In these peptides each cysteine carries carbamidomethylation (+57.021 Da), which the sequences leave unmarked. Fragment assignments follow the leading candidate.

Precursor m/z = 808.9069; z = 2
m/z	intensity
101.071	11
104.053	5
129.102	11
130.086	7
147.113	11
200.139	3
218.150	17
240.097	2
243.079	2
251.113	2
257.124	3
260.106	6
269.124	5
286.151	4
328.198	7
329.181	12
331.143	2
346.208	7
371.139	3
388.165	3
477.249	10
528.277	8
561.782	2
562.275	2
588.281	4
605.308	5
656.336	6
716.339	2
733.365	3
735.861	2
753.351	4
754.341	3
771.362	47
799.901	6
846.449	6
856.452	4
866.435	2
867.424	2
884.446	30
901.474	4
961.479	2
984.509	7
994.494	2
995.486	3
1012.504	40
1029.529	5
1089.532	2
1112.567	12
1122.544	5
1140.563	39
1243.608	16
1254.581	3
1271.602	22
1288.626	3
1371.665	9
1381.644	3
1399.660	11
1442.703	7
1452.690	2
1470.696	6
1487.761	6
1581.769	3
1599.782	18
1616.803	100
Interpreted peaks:
mz,ion
101.071,Imm-Q
104.053,Imm-M
129.102,y1-H2O
130.086,y1-NH3
147.113,y1
200.139,y2-H2O
218.150,y2
257.124,int. QQ
260.106,int. QM
269.124,b2-NH3
286.151,b2
328.198,y3-H2O
329.181,y3-NH3
331.143,int. MQA
346.208,y3
388.165,int. QQM
477.249,y4
528.277,b4
561.782,b9-H2O^2+
562.275,b9-NH3^2+
588.281,y5-NH3
605.308,y5
656.336,b5
716.339,y6-NH3
733.365,y6
753.351,b6-H2O
754.341,b6-NH3
771.362,b6
799.901,precursor-H2O^2+
846.449,y7
856.452,a7
866.435,b7-H2O
867.424,b7-NH3
884.446,b7
961.479,y8
984.509,a8
994.494,b8-H2O
995.486,b8-NH3
1012.504,b8
1089.532,y9
1112.567,a9
1122.544,b9-H2O
1140.563,b9
1243.608,a10
1254.581,b10-NH3
1271.602,b10
1371.665,a11
1381.644,b11-H2O
1399.660,b11
1442.703,a12
1452.690,b12-H2O
1470.696,b12
1487.761,y12
1616.803,precursor
Proposed peptide: ERLEQDLQQMQAK
Certainty: 99%
Other candidates: none in contention
Modifications: none
Calculated monoisotopic mass: 1615.7988 Da
Explained intensity: 93%
Cleavages seen: 11 of 12
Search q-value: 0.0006
Measured neutral mass: 1615.799 Da
Order not shown by the fragments: L3-E4

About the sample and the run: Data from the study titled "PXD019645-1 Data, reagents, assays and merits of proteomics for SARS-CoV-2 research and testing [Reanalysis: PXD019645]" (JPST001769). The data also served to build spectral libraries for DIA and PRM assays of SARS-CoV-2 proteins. Digestion enzyme: trypsin. The data come from Orbitrap Fusion Lumos.